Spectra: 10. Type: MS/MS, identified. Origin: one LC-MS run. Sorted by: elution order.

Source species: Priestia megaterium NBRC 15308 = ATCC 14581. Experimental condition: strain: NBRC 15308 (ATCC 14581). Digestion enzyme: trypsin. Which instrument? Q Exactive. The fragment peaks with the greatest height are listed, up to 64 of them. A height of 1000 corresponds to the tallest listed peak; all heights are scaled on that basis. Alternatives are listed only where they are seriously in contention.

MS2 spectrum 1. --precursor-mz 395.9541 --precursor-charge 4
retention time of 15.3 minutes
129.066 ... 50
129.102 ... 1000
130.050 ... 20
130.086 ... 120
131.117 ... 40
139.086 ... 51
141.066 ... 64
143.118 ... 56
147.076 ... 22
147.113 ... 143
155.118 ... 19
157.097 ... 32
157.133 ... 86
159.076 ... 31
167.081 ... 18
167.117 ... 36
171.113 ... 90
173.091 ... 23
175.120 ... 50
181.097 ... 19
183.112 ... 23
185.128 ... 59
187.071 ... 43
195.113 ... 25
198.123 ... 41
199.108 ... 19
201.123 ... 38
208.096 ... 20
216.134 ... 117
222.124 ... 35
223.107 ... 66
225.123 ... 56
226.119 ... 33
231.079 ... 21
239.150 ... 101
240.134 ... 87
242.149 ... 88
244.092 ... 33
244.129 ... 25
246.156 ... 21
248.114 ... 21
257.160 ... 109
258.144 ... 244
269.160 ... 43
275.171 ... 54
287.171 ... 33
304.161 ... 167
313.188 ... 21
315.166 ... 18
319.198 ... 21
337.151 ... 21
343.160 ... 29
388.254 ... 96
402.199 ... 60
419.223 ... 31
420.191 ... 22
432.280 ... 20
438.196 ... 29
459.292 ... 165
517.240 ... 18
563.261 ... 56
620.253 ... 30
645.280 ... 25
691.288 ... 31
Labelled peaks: 147.11 [y1 +K], 275.17 [y2 +Q], 388.25 [y3 +L], 459.29 [y4 +A], 216.13 [b2 +SK], 287.17 [b3 +A], 402.20 [b4 +D], 645.28 [b6 +QD], 129.10 [y1-H2O], 130.09 [y1-NH3], 257.16 [y2-H2O], 258.14 [y2-NH3], 198.12 [b2-H2O], 199.11 [b2-NH3], 269.16 [b3-H2O], 313.19 [internal ALQ], 315.17 [internal KAD]
Assignment: SKADQDKM[Oxidation]TTALQK (almost certain)
Error: -0.2 ppm
Matched intensity: 54%
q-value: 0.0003
Source protein: Elongation factor G (fusA, A0A0B6ALB8)
Protein positions: 415-428
Precursor neutral mass: 1579.787 Da

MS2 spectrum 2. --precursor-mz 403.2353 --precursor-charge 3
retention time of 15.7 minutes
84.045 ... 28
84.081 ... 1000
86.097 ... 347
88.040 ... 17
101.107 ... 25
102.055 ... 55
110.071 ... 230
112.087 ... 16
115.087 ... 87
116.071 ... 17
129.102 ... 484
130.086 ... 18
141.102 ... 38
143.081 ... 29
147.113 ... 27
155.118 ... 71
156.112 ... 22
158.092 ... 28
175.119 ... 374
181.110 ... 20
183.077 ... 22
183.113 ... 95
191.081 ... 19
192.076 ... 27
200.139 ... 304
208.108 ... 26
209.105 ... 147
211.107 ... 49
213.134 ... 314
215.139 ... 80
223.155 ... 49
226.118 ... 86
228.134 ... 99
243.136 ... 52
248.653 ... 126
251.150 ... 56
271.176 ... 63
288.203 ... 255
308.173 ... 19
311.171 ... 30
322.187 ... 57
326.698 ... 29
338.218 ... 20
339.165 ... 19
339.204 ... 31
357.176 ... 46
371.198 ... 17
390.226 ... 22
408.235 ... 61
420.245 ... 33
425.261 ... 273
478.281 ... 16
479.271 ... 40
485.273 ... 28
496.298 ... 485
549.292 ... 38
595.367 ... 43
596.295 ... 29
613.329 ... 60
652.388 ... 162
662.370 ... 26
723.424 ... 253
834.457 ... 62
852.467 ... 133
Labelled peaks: 175.12 [y1 +R], 288.20 [y2 +I], 425.26 [y3 +H], 213.13 [y3++], 496.30 [y4 +A], 248.65 [y4++], 595.37 [y5 +V], 652.39 [y6 +G], 326.70 [y6++], 723.42 [y7 +A], 852.47 [y8 +E], 485.27 [b4], 243.14 [b4++], 613.33 [b6 +AG], 158.09 [y1-NH3], 271.18 [y2-NH3], 408.24 [y3-NH3], 479.27 [y4-NH3], 834.46 [y8-H2O], 226.12 [b2-NH3], 338.22 [b3-H2O], 339.20 [b3-NH3], 101.11 [a1], 181.11 [internal AH-CO], 200.14 [internal NI-CO], 209.11 [internal AH], 223.16 [internal HI-CO], 228.13 [internal NI], 251.15 [internal HI], 308.17 [internal VAH], 322.19 [internal AHI], 339.17 [internal NIE-H2O], 357.18 [internal NIE], 84.05 [Imm-E-H2O], 84.08 [Imm-K-NH3], 86.10 [Imm-L/I], 102.06 [Imm-E], 110.07 [Imm-H], 112.09 [Imm-R-NH3]
Assignment: KNIEAGVAHIR (almost certain)
Error: +0.6 ppm
Matched intensity: 80%
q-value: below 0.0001
Source protein: Small ribosomal subunit protein uS11 (rpsK, A0A0B6ASZ0)
Protein positions: 14-24
Precursor neutral mass: 1206.684 Da

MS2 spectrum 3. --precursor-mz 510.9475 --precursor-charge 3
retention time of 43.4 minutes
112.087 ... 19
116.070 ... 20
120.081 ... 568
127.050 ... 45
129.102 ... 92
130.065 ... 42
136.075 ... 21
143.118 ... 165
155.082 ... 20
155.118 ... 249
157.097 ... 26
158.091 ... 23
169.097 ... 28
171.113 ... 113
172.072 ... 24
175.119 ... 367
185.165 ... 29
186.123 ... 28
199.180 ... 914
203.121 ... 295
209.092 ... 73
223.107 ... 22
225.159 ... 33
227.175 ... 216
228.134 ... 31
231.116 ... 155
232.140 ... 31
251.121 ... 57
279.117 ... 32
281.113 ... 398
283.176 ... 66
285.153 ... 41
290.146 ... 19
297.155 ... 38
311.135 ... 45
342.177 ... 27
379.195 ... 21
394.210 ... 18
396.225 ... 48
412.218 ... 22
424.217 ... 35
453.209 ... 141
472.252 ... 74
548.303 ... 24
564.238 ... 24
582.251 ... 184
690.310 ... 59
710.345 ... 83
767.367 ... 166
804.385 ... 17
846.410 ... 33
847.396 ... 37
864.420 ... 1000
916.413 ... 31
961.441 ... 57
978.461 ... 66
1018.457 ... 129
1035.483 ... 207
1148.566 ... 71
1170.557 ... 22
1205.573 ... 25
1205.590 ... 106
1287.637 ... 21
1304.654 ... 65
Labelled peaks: 175.12 [y1 +R], 290.15 [y2 +D], 453.21 [y3 +Y], 582.25 [y4 +E], 710.35 [y5 +K], 767.37 [y6 +G], 864.42 [y7 +P], 978.46 [y8 +N], 1035.48 [y9 +G], 1148.57 [y10 +L], 1205.59 [y11 +G], 1304.65 [y12 +V], 227.18 [b2 +LI], 158.09 [y1-NH3], 564.24 [y4-H2O], 846.41 [y7-H2O], 847.40 [y7-NH3], 961.44 [y8-NH3], 1018.46 [y9-NH3], 1287.64 [y12-NH3], 199.18 [a2], 129.10 [internal VG-CO], 143.12 [internal GL-CO], 155.08 [internal PG], 157.10 [internal VG], 171.11 [internal GL], 172.07 [internal GN], 186.12 [internal GK], 228.13 [internal GLG], 283.18 [internal PGK], 285.15 [internal LGN], 342.18 [internal GLGN], 412.22 [internal PGKE], 690.31 [internal PGKEYD], 112.09 [Imm-R-NH3], 136.08 [Imm-Y]
Assignment: LIVGLGNPGKEYDR (almost certain)
Error: +0.3 ppm
Matched intensity: 65%
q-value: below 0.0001
Source protein: Peptidyl-tRNA hydrolase (pth, A0A0B6AAJ9)
Protein positions: 3-16
Precursor neutral mass: 1529.821 Da

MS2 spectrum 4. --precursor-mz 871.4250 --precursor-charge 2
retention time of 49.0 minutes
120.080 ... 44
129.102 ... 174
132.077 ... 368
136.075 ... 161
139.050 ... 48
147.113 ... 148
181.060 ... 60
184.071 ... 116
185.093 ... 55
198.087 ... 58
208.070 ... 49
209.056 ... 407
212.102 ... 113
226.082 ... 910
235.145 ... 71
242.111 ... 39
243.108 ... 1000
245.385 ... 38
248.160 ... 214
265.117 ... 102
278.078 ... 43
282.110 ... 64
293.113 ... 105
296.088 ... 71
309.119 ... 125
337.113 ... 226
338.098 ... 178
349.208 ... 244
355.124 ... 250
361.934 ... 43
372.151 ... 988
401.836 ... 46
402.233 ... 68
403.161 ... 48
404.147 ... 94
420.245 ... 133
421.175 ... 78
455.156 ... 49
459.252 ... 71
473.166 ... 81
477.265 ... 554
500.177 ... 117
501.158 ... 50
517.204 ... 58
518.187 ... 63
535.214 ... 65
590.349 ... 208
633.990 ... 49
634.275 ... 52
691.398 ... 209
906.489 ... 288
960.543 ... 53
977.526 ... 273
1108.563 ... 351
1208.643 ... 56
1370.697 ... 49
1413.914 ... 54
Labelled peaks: 147.11 [y1 +K], 248.16 [y2 +T], 349.21 [y3 +T], 420.25 [y4 +A], 477.27 [y5 +G], 590.35 [y6 +L], 691.40 [y7 +T], 906.49 [y9 +SQ], 977.53 [y10 +A], 1108.56 [y11 +M], 1370.70 [y13 +YV], 243.11 [b2 +NQ], 372.15 [b3 +E], 535.21 [b4 +Y], 129.10 [y1-H2O], 402.23 [y4-H2O], 459.25 [y5-H2O], 226.08 [b2-NH3], 355.12 [b3-NH3], 517.20 [b4-H2O], 518.19 [b4-NH3], 265.12 [internal EY-CO], 293.11 [internal EY], 403.16 [internal QEY-H2O], 421.18 [internal QEY], 136.08 [Imm-Y]
Assignment: NQEYVMASQTLGATTK (almost certain)
Error: +0.1 ppm
Matched intensity: 70%
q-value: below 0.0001
Source protein: Binding--dependent transport system inner membrane component family protein (BG04_2998, A0A0B6AKS4)
Protein positions: 197-212
Precursor neutral mass: 1740.835 Da

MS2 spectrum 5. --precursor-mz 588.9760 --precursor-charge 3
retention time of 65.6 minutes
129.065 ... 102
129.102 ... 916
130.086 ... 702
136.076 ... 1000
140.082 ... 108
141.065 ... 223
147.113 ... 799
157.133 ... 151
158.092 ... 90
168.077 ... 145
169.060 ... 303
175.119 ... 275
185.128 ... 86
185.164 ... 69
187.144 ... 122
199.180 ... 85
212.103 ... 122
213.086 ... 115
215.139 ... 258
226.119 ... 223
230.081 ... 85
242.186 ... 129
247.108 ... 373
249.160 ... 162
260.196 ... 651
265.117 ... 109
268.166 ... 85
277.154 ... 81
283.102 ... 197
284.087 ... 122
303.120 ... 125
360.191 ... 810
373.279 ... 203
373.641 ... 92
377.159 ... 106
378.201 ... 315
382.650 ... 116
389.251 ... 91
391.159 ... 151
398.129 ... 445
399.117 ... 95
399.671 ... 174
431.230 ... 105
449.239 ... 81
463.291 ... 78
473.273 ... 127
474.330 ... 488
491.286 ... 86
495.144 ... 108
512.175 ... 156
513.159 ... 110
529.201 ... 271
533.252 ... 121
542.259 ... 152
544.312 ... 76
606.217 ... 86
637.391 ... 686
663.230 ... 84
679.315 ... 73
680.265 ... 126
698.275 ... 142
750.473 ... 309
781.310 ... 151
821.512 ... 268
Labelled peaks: 147.11 [y1 +K], 260.20 [y2 +L], 373.28 [y3 +L], 187.14 [y3++], 474.33 [y4 +T], 637.39 [y5 +Y], 750.47 [y6 +L], 821.51 [y7 +A], 129.10 [y1-H2O], 130.09 [y1-NH3], 242.19 [y2-H2O], 168.08 [b2-H2O], 169.06 [b2-NH3], 283.10 [b3-H2O], 284.09 [b3-NH3], 398.13 [b4-H2O], 399.12 [b4-NH3], 512.18 [b5-H2O], 513.16 [b5-NH3], 698.28 [b7-NH3], 399.67 [b8-H2O++], 158.09 [a2], 157.13 [internal AL-CO], 185.13 [internal AL], 215.14 [internal TL], 247.11 [internal YT-H2O], 249.16 [internal LY-CO], 265.12 [internal YT], 277.15 [internal LY], 360.19 [internal LYT-H2O], 378.20 [internal LYT], 449.24 [internal ALYT], 491.29 [internal LYTL], 136.08 [Imm-Y]
Assignment: QGDDNKGTQALYTLLK (highly likely)
Error: +0.4 ppm
Matched intensity: 74%
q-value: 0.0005
Source protein: Ketopantoate reductase PanE/ApbA family protein (BG04_2980, A0A0B6AET4)
Protein positions: 273-288
Precursor neutral mass: 1763.906 Da

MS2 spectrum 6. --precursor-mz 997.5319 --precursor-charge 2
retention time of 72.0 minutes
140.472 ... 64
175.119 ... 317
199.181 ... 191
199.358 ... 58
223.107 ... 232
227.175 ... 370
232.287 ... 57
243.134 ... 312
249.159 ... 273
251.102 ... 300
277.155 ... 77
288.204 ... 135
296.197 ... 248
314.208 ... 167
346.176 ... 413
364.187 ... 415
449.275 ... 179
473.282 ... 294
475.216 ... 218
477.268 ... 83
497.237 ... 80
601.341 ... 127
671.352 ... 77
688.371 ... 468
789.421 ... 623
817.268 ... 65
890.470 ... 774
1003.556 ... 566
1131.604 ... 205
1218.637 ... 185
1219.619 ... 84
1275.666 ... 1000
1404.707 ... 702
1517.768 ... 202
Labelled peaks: 175.12 [y1 +R], 288.20 [y2 +I], 473.28 [y4 +GQ], 601.34 [y5 +Q], 688.37 [y6 +S], 789.42 [y7 +T], 890.47 [y8 +T], 1003.56 [y9 +L], 1131.60 [y10 +Q], 1218.64 [y11 +S], 1275.67 [y12 +G], 1404.71 [y13 +E], 227.18 [b2 +IL], 314.21 [b3 +S], 477.27 [b4 +Y], 671.35 [y6-NH3], 296.20 [b3-H2O], 199.18 [a2], 449.28 [a4], 223.11 [internal SY-CO], 243.13 [internal LE], 249.16 [internal YL-CO], 251.10 [internal SY], 277.16 [internal YL], 346.18 [internal LSY-H2O], 364.19 [internal LSY]
Assignment: ILSYLEGSQLTTSQGQIR (almost certain)
Error: +0.6 ppm
Matched intensity: 91%
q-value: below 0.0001
Source protein: Histidine ammonia-lyase (hutH, A0A0B6AVK9)
Protein positions: 256-273
Precursor neutral mass: 1993.049 Da

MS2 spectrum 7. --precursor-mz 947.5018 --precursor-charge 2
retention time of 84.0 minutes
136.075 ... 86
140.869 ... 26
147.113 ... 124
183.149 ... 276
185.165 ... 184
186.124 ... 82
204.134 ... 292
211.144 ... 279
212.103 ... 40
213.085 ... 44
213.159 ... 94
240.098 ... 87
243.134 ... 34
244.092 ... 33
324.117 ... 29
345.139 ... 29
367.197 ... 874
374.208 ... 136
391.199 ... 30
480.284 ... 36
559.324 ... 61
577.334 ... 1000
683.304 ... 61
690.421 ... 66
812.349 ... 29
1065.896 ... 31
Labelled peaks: 147.11 [y1 +K], 204.13 [y2 +G], 367.20 [y3 +Y], 480.28 [y4 +I], 577.33 [y5 +P], 690.42 [y6 +I], 213.16 [b2 +VL], 186.12 [y2-H2O], 185.17 [a2], 183.15 [internal IP-CO], 211.14 [internal IP], 243.13 [internal LE], 244.09 [internal DQ], 345.14 [internal QTD], 374.21 [internal YIP], 391.20 [internal NLY], 136.08 [Imm-Y]
Assignment: VLEQTDQNLYIPIYGK (highly likely)
Error: +0.4 ppm
Matched intensity: 90%
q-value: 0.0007
Source protein: RNA 2'-O ribose methyltransferase substrate binding family protein (BG04_1735, A0A0B6AIY2)
Protein positions: 217-232
Precursor neutral mass: 1892.989 Da

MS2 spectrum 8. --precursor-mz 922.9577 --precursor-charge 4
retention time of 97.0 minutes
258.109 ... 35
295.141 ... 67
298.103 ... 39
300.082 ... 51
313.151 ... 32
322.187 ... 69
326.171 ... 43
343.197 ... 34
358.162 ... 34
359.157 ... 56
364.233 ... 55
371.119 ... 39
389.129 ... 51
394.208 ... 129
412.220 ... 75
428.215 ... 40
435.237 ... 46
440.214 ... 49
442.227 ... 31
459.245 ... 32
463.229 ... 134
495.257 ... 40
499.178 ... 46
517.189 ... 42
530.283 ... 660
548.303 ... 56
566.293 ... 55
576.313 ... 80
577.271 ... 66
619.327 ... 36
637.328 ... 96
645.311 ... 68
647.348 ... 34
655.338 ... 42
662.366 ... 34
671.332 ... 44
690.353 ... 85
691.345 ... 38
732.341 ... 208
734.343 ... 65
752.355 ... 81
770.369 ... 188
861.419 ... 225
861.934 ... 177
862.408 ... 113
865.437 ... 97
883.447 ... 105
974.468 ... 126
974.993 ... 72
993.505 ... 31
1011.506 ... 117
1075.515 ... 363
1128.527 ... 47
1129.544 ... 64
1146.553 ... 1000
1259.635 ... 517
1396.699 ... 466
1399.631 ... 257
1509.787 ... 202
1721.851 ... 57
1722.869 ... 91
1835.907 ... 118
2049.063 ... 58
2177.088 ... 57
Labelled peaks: 322.19 [y2 +FR], 459.25 [y3 +H], 530.28 [y4 +A], 645.31 [y5 +D], 732.34 [y6 +S], 974.47 [y8 +LE], 1075.52 [y9 +T], 1146.55 [y10 +A], 1259.64 [y11 +I], 1396.70 [y12 +H], 1509.79 [y13 +L], 1721.85 [y15 +PD], 861.42 [y15++], 1835.91 [y16 +N], 974.99 [y17++ +L], 2177.09 [y19 +EV], 313.15 [b4], 412.22 [b5 +V], 655.34 [b8 +TAA], 770.37 [b9 +D], 883.45 [b10 +I], 1011.51 [b11 +Q], 1399.63 [b15], 442.23 [y3-NH3], 358.16 [y6-NH3++], 1128.53 [y10-H2O], 1129.54 [y10-NH3], 295.14 [b4-H2O], 394.21 [b5-H2O], 495.26 [b6-H2O], 566.29 [b7-H2O], 637.33 [b8-H2O], 752.36 [b9-H2O], 865.44 [b10-H2O], 993.51 [b11-H2O], 258.11 [internal AAD], 326.17 [internal PDL], 343.20 [internal VTAA], 359.16 [internal TAAD], 364.23 [internal LHI], 389.13 [internal ADSD], 428.22 [internal ADIQ], 440.21 [internal LNPD], 463.23 [internal PDLH], 576.31 [internal PDLHI], 647.35 [internal PDLHIA], 1722.87 [y15 M+1]
Assignment: GPGTVTAADIQADSDIEVLNPDLHIATLESDAHFR (almost certain)
Error: +0.0 ppm
Matched intensity: 86%
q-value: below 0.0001
Source protein: DNA-directed RNA polymerase subunit alpha (rpoA, A0A0B6AEF3)
Protein positions: 103-137
Precursor neutral mass: 3687.802 Da

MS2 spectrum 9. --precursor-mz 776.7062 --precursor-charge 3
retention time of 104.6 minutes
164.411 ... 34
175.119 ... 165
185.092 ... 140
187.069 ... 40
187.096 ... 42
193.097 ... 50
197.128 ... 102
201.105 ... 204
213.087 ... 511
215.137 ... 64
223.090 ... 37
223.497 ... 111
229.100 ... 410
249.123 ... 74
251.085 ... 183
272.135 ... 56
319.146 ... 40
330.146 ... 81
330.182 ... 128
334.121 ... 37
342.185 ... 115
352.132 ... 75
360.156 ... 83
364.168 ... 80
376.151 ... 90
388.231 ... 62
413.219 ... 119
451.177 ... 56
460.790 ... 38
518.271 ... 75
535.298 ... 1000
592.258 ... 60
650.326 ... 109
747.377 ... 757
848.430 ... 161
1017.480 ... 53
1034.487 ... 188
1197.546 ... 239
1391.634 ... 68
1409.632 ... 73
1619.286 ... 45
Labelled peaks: 175.12 [y1 +R], 388.23 [y3 +VN], 535.30 [y4 +F], 650.33 [y5 +D], 747.38 [y6 +P], 848.43 [y7 +T], 1034.49 [y9 +GE], 1197.55 [y10 +Y], 1409.63 [y12 +PD], 251.09 [b2 +FC], 364.17 [b3 +L], 272.14 [y2-NH3], 518.27 [y4-NH3], 1391.63 [y12-H2O], 223.09 [a2], 185.09 [internal PD-CO], 187.07 [internal GE], 197.13 [internal LT-H2O], 201.11 [internal PM-CO], 213.09 [internal PD], 215.14 [internal LT], 229.10 [internal PM], 330.15 [internal TPM], 330.18 [internal CLL], 342.19 [internal PMI], 360.16 [internal PDF], 376.15 [internal PDY]
Assignment: FCLLTPMIPDYGETPDFVNR (almost certain)
Error: +0.1 ppm
Matched intensity: 86%
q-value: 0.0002
Source protein: Glycosyl transferases group 1 family protein (BG04_3407, A0A0B6ADU0)
Protein positions: 177-196
Precursor neutral mass: 2327.097 Da

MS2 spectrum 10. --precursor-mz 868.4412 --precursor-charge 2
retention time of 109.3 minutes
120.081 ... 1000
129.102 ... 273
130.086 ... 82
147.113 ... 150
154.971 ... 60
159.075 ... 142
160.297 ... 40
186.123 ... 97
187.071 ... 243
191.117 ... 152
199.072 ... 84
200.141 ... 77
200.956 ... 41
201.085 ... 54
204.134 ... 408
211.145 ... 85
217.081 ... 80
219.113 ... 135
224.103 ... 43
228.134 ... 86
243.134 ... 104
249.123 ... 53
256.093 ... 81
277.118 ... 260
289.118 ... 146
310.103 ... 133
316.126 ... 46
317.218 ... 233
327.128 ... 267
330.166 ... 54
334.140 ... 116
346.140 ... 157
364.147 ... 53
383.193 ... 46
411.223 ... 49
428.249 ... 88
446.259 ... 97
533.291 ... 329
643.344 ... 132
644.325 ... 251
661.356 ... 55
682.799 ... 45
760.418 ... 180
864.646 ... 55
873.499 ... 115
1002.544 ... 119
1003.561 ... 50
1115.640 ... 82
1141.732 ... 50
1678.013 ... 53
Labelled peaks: 147.11 [y1 +K], 204.13 [y2 +G], 317.22 [y3 +L], 446.26 [y4 +E], 533.29 [y5 +S], 661.36 [y6 +Q], 760.42 [y7 +V], 873.50 [y8 +L], 1002.54 [y9 +E], 1115.64 [y10 +L], 187.07 [b2 +DA], 334.14 [b3 +F], 129.10 [y1-H2O], 130.09 [y1-NH3], 186.12 [y2-H2O], 428.25 [y4-H2O], 643.34 [y6-H2O], 644.33 [y6-NH3], 316.13 [b3-H2O], 159.08 [a2], 191.12 [internal AF-CO], 199.07 [internal ES-H2O], 217.08 [internal ES], 219.11 [internal AF], 228.13 [internal VQ], 243.13 [internal LE], 249.12 [internal FE-CO], 277.12 [internal FE], 330.17 [internal SEL], 120.08 [Imm-F]
Assignment: DAFESALELVQSELGK (almost certain)
Error: +0.1 ppm
Matched intensity: 77%
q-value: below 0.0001
Precursor neutral mass: 1734.868 Da